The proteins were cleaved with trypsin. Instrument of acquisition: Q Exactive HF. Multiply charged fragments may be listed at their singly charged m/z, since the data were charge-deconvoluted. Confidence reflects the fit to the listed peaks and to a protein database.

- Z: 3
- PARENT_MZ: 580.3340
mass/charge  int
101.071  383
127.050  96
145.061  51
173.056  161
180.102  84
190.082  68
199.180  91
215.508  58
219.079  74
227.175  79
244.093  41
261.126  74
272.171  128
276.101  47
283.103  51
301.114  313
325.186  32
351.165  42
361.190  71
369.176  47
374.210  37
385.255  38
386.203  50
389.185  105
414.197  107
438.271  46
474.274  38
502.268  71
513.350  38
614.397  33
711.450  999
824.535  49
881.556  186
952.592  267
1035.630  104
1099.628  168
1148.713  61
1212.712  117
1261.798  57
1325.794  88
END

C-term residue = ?
Arginine (R)

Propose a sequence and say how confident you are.
GDQLLIM(ox)AGIPTKIPR
Estimated probability: 99%
Next best: none found

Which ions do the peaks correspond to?
101.071: immonium Q
145.061: a2
173.056: b2
199.180: int LL-CO
219.079: int M(ox)A
227.175: int LL
244.093: int DQ
261.126: int IM(ox)
272.171: y2
276.101: int M(ox)AG
283.103: b3-H2O
301.114: b3
374.210: int LIM(ox)
385.255: y3
386.203: a4
389.185: int IM(ox)AG
414.197: b4
513.350: y4
614.397: y5
711.450: y6
824.535: y7
881.556: y8
952.592: y9
1035.630: y10-CH4SO
1099.628: y10
1148.713: y11-CH4SO
1212.712: y11
1261.798: y12-CH4SO
1325.794: y12

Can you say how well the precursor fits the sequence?
The calculated m/z equals 580.3343; accordingly, the error equals -0.5 ppm.

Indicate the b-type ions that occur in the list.
b2, b3 and b4.

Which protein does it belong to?
Pyruvate kinase 1 (pyk1, Q55863), residues 457 to 472.